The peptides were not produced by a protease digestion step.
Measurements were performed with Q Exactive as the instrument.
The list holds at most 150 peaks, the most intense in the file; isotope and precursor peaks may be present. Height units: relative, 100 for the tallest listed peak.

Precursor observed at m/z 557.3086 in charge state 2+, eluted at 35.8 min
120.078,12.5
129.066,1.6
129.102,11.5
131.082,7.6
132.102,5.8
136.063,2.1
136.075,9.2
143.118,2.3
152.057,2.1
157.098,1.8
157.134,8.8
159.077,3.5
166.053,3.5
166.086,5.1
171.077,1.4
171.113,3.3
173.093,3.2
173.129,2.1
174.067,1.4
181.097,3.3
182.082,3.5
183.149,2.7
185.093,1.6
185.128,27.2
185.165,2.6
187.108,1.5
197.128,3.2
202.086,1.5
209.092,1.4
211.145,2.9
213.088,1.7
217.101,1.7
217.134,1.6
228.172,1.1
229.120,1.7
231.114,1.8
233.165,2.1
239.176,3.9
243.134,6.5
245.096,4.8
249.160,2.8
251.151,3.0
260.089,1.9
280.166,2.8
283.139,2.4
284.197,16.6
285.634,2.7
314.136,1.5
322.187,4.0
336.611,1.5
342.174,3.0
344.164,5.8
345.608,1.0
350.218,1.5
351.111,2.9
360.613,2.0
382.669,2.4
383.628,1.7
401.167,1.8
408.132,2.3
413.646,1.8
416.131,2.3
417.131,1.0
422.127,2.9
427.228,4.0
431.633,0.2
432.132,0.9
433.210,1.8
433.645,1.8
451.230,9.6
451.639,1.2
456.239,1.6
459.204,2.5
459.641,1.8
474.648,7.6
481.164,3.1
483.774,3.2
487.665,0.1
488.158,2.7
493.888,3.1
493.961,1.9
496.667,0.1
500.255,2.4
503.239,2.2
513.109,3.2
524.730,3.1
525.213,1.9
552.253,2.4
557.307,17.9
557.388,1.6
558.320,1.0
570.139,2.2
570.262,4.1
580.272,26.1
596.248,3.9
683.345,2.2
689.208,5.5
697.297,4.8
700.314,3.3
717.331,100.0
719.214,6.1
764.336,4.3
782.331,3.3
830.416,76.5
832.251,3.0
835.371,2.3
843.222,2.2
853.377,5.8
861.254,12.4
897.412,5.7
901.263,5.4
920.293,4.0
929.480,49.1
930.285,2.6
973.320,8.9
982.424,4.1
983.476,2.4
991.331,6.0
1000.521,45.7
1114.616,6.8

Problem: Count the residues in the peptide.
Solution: The peptide is 9 residues long.

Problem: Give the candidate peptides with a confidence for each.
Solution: IAVLHEERF (prob. 99%)

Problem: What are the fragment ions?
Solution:
- 717.331: y5
- 830.416: y6
- 929.480: y7
- 1000.521: y8
- 185.128: b2
- 580.272: y4
- 557.307: parent++
- 284.197: b3
- 120.078: immonium F
- 451.230: y3
- 157.134: a2
- 166.086: y1
- 322.187: y2
- 171.113: int AV
- 251.151: int LH
- 552.253: int HEER
- 143.118: int AV-CO
- 456.239: y7-H2O++
- 350.218: int VLH

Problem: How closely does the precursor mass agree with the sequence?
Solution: Error +4.3 ppm vs. calculated m/z 557.3062.

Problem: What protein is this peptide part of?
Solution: Immediate early response 3-interacting protein 1 (IER3IP1, Q9Y5U9), residues 19 to 27.

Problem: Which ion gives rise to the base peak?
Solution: m/z 717.331 is y5: the last 5 residues (HEERF), charge 1+.

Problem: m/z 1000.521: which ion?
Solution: At m/z 1000.521: y8, corresponding to the last 8 residues (AVLHEERF), charge 1+.